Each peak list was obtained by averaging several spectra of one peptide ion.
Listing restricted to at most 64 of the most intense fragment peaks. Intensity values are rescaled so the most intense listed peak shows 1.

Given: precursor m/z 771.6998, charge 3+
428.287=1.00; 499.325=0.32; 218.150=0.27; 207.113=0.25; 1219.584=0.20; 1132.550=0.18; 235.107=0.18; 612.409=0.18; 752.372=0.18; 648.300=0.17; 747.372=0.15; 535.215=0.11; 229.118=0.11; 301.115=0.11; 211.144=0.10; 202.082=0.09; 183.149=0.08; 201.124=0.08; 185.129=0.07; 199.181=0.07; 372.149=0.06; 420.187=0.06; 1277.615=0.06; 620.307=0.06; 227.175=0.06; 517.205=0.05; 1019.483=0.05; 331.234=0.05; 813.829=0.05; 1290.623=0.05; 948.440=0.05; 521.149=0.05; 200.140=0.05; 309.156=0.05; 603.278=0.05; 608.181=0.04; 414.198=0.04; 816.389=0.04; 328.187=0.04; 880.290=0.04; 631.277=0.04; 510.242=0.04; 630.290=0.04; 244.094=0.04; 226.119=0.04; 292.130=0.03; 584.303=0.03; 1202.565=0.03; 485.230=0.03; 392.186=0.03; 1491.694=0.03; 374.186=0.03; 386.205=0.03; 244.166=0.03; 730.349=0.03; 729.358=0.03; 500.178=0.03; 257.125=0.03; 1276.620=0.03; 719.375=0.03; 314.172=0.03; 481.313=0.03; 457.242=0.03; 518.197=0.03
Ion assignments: 218.15: y2 +AK, 331.23: y3 +L, 428.29: y4 +P, 499.33: y5 +A, 612.41: y6 +L, 235.11: b2 +YA, 292.13: b3 +G, 420.19: b4 +Q, 535.22: b5 +D, 648.30: b6 +I, 747.37: b7 +V, 948.44: b9 +SN, 1019.48: b10 +A, 200.14: y2-H2O, 201.12: y2-NH3, 517.21: b5-H2O, 630.29: b6-H2O, 631.28: b6-NH3, 729.36: b7-H2O, 816.39: b8-H2O, 207.11: a2, 620.31: a6, 719.38: a7, 183.15: internal PL-CO, 185.13: internal LA, 202.08: internal SN, 211.14: internal PL, 229.12: internal DI, 244.09: internal QD, 257.13: internal AGQ, 301.12: internal GQD, 328.19: internal DIV, 372.15: internal AGQD, 414.20: internal GQDI
Possible identities: {"YAGQDIVSNASCTT(+15.99)NC(+57.02)LAPLAK": "confident"}
Elemental formula: C96H157N27O35S2
Theoretical neutral mass: 2312.0777 Da
Protein match: Glyceraldehyde-3-phosphate dehydrogenase A (gapA, P0A9B2)
Stretches of unproven order: Y1-A2, S8-N9, S11-C16, A21-K22

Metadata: The sample is from Escherichia coli. The fragmentation method was HCD.